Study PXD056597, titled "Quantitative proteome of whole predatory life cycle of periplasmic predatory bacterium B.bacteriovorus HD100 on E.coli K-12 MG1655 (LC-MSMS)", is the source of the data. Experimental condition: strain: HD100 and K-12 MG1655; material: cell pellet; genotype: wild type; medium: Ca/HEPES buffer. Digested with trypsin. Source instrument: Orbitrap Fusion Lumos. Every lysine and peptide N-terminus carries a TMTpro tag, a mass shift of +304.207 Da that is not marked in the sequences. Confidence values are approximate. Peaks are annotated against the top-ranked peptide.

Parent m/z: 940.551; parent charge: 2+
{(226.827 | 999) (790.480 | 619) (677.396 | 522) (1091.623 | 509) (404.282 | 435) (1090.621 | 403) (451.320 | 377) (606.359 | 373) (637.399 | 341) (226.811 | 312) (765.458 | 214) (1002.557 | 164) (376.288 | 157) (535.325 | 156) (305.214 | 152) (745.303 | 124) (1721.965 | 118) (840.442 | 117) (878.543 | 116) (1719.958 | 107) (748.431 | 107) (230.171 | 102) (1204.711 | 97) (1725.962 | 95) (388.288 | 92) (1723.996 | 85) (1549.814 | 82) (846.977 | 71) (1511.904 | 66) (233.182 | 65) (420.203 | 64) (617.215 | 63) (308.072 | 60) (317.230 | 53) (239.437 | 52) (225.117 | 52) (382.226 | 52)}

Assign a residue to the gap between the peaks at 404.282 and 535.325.
Difference 131.043, in line with methionine (M) (residue mass 131.040).

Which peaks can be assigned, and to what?
451.320 → y1 +K
637.399 → y2 +W
765.458 → y3 +Q
878.543 → y4 +I
1090.621 → y6 +PD
404.282 → b1 +V
535.325 → b2 +M
606.359 → b3 +A
677.396 → b4 +A
790.480 → b5 +L
1002.557 → b7 +PD
748.431 → y3-NH3
376.288 → a1
305.214 → cleaved tag
1091.623 → y6 iso1

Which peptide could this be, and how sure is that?
VMAALPDIQWK 99%

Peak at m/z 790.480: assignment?
Ion b5 is the peak at m/z 790.480: the first 5 residues (VMAAL), charge 1+.

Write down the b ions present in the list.
b1, b2, b3, b4, b5 and b7.

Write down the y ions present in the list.
y1, y2, y3, y4 and y6.

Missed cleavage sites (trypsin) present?
No site was missed.